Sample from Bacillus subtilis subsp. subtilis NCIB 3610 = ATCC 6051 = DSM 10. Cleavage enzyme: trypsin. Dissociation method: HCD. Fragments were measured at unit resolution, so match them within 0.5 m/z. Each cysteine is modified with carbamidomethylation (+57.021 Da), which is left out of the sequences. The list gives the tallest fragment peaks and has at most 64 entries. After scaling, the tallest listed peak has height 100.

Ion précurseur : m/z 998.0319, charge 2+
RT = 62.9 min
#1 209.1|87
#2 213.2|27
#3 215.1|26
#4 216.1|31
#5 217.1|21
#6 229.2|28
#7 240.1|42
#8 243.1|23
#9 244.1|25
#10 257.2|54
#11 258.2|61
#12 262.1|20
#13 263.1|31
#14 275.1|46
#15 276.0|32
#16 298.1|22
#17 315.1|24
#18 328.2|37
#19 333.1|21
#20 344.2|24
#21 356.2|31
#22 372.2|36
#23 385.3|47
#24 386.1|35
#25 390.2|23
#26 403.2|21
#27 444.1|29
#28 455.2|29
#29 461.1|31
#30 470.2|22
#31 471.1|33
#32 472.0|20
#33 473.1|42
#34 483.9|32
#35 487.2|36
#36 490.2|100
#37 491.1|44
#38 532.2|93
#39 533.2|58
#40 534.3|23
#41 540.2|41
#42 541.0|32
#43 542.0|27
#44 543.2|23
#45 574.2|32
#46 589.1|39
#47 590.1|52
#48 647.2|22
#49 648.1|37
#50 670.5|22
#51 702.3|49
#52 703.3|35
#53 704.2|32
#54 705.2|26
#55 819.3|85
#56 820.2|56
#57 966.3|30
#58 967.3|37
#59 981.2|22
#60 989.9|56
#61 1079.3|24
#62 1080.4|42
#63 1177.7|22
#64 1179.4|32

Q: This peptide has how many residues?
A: A total of 17 residues.

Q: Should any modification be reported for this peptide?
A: The answer is no.

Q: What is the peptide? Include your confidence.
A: RFLDATDFIVDLVSQQK
Confidence in the match: confident

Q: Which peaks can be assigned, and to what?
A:
275.1,y2
403.2,y3
490.2,y4
702.3,y6
532.2,b4
819.3,b7
966.3,b8
483.9,b8²⁺
1079.3,b9
647.2,b11²⁺
257.2,y2-H2O
589.1,y5 or y10²⁺
491.1,y4 iso1
820.2,b7 iso1

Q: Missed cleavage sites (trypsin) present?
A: The enzyme failed to cut after R1, giving a count of 1.

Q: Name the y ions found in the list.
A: y2, y3, y4 and y6.